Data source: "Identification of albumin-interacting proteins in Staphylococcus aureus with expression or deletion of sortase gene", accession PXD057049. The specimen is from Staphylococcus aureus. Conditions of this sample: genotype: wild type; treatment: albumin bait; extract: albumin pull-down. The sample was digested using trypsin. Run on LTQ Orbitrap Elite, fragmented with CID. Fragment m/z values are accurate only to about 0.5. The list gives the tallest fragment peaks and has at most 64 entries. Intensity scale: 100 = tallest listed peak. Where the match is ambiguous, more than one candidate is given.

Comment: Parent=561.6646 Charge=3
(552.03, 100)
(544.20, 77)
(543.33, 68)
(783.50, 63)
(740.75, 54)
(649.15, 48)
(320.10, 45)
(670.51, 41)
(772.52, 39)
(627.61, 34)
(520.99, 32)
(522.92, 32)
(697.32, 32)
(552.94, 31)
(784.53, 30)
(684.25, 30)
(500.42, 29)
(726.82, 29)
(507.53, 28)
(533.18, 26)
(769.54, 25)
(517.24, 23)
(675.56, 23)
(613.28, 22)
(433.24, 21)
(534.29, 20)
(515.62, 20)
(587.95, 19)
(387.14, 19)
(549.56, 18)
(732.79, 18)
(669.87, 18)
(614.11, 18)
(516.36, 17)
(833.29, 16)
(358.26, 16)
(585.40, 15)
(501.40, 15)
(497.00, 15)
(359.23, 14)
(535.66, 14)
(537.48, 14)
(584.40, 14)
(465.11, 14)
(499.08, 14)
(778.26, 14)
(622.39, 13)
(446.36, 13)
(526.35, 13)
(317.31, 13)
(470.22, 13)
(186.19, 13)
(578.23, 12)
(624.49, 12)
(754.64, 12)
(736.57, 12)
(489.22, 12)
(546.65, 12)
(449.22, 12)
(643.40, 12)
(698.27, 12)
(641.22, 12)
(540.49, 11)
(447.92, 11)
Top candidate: RDDLLGLKENVIIGK (prob. 99%)
Mods: none
Calculated mass: 1681.9727 Da
Explained intensity: 33%
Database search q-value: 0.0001
Source protein: DNA-directed RNA polymerase subunit beta' (rpoC, P60284)
Location: 1159-1173
Taxon: Staphylococcus aureus
Interpreted peaks:
186.19  y2-H2O
317.31  y3
387.14  b3 or y7++
500.42  b4
507.53  y9++
520.99  b9++
613.28  b5
627.61  b11++
643.40  y6
649.15  y12++
670.51  b6
684.25  b12++
740.75  b13++
772.52  y7
783.50  b7
784.53  b7 13C